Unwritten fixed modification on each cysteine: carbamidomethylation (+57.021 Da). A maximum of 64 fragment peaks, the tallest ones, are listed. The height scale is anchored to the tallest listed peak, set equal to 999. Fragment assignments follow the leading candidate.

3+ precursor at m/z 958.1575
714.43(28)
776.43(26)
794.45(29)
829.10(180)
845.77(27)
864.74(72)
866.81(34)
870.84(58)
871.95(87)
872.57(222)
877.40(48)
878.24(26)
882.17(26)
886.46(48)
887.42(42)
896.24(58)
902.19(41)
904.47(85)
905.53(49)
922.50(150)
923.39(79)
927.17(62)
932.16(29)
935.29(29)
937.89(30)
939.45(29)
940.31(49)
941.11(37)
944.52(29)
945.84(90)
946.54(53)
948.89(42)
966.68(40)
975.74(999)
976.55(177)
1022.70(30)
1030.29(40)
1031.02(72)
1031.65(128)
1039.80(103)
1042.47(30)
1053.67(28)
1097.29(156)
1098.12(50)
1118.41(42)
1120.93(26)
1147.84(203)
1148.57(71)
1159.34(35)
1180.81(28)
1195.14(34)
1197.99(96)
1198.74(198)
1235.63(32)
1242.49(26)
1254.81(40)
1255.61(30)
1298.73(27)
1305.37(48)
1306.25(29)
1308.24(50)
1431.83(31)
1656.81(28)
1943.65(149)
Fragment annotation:
* 1053.67 = y9
* 1656.81 = y14
* 829.10 = y14²⁺
* 927.17 = y16²⁺ +PV
* 975.74 = y17²⁺ +P
* 1039.80 = y18²⁺ +Q
* 1097.29 = y19²⁺ +D
* 1147.84 = y20²⁺ +T
* 1197.99 = y21²⁺ +T
* 1254.81 = y22²⁺ +L
* 1305.37 = y23²⁺ +T
* 794.45 = b7
* 922.50 = b8 +Q
* 939.45 = y8-NH3
* 776.43 = b7-H2O
* 904.47 = b8-H2O
* 905.53 = b8-H2O isotope
* 923.39 = b8 isotope
Assignment: YVTLTTDQPPVPLYETPHTLTDEIK as its M+1 isotope - 0.90
Modified residues: none
Monoisotopic mass: 2870.4590 Da

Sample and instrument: organism=Magallana gigas. Conditions of this sample: material: gill mitochondria; extract: phosphoprotein-enriched mitochondrial proteins. The protease here was trypsin. Low-resolution MS/MS; allow 0.5 m/z on fragment masses.